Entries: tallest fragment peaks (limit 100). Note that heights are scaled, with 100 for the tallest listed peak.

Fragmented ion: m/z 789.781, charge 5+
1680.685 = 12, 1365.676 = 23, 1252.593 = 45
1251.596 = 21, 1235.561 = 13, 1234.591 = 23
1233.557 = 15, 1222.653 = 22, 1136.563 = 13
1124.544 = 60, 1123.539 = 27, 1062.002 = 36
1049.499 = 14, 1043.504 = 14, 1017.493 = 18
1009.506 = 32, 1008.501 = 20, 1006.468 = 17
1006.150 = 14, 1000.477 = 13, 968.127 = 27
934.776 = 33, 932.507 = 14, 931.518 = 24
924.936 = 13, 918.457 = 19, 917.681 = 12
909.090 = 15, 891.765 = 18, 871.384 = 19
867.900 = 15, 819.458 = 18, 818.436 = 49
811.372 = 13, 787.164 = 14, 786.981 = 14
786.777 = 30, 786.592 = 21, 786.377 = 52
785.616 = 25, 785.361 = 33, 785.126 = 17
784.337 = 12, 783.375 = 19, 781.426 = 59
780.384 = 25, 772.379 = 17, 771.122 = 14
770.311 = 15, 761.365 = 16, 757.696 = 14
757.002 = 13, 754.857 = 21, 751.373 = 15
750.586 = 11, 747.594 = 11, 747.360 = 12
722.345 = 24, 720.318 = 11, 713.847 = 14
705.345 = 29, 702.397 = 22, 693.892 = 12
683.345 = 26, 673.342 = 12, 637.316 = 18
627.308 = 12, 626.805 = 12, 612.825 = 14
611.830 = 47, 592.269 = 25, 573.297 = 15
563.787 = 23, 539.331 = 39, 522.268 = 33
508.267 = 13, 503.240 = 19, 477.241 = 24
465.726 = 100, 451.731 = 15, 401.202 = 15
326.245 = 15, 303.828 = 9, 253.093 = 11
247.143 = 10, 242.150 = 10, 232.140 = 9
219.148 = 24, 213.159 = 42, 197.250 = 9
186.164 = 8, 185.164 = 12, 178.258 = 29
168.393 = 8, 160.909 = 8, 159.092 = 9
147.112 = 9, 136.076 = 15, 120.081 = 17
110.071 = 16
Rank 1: HDLHLGQELTESTVNHTNHSDDELPGHLLLDSGASR
Est. probability: 0.90
Bond coverage: 14 of 35
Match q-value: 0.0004
Observed mass: 3943.869 Da
Identified fragments:
- 110.071: immonium H
- 253.093: b2
- 401.202: b7^2+
- 465.726: b8^2+
- 477.241: y5
- 503.240: b4
- 522.268: b9^2+
- 563.787: b10-H2O^2+
- 592.269: y6
- 611.830: y12^2+
- 637.316: b11^2+
- 673.342: b6
- 705.345: y7
- 722.345: b13-H2O^2+
- 757.696: y21^3+
- 772.379: b14-NH3^2+
- 786.377: precursor-NH3^5+
- 818.436: y8
- 931.518: y9
- 968.127: y27^3+
- 1222.653: y12
Likely also present: VLIQDSGLELNYGR (2+, m/z 788.92): b2 213.159, y2 232.140, b3 326.245, y6 751.373, y10 1123.539, y11 1251.596

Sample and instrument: Conditions of this sample: organism: Saccharomyces cerevisiae. The protease used was trypsin. Acquired with HCD fragmentation.